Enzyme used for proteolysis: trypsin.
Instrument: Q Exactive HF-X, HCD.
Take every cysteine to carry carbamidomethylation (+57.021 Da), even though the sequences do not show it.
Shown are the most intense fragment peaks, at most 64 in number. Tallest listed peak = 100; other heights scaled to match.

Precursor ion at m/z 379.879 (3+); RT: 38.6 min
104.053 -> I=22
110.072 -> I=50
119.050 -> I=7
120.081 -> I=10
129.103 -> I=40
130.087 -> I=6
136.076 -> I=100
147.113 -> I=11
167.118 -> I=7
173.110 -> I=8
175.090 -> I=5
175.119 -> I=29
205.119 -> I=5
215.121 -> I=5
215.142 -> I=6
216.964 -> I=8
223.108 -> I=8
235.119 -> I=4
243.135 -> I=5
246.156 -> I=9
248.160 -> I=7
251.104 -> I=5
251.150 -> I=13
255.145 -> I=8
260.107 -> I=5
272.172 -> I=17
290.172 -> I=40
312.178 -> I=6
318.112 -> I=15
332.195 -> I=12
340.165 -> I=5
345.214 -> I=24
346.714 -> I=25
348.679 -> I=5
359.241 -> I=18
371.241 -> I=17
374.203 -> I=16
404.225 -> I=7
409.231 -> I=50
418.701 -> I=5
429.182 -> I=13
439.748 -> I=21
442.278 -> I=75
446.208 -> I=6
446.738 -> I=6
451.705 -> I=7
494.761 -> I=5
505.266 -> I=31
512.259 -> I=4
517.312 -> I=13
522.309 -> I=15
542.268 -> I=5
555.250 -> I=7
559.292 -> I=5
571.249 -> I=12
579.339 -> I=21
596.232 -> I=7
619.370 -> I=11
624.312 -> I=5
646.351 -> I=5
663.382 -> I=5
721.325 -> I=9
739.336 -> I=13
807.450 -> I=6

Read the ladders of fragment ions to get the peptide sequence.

With a charge of 3+, the precursor at m/z 379.879 amounts to 1136.615 Da as a neutral molecule.

Start at 19.018 (water plus a proton) and follow the y series from the C-terminus:
y1 175.119: +156.101 = R
y2 272.172: +97.053 = P
y3 371.241: +99.069 = V
y4 442.278: +71.037 = A
y5 579.339: +137.061 = H
y7 807.450: +228.111 = a gap that could be D + L/I, or E + V, or M + P
From the final y ion to the whole peptide (MH+): 330.17 = an unresolved gap

The b-ion series, read from the N-terminus, with a start of 1.007 (one proton):
b ion 446.208: +445.201 = an unresolved gap
b ion 559.292: +113.084 = L/I

Joining the ladders at b 446.208 and y 807.450: 115.03 = D

Partial sequence: (330.17 Da)DLHAVPR. L is written for L/I.

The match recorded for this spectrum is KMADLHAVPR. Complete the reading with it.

330.17: KMA, 330.173 by calculation
Total: 1136.612 Da calculated, 1136.615 Da from the precursor.

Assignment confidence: near certain, 99%
Peak annotations: y(4) (442.278), immonium H (110.072), y(5)^2 (290.172), y(9)^2 (505.266), y(1) (175.119), y(6)^2 (346.714), immonium M (104.053), y(5) (579.339), y(8)^2 (439.748), y(2) (272.172), y(3) (371.241), precursor-NH3^3 (374.203), int. MAD (318.112), int. LH (251.150), b(4)-NH3 (429.182), y(2)-NH3 (255.145), y(7)^2 (404.225), y(7) (807.450), b(4) (446.208), b(5) (559.292), b(6)-NH3^2 (340.165), b(5)-NH3 (542.268), b(6)^2 (348.679)